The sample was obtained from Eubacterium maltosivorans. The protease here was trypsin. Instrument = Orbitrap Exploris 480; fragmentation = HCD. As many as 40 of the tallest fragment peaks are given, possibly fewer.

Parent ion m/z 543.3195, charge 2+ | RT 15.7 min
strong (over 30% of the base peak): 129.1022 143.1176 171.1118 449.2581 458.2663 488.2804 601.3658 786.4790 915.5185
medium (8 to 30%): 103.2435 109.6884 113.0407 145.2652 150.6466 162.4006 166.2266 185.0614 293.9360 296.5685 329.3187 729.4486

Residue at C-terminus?
Arginine, symbol R.

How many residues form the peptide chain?
10 residues in total.

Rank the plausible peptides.
GIEGKIEAIR, probability 99%

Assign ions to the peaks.
143.12 = a_2 | 171.11 = b_2 | 449.26 = y_8-H2O++ | 458.27 = y_8++ | 488.28 = y_4 | 601.37 = y_5 | 729.45 = y_6 | 786.48 = y_7 | 915.52 = y_8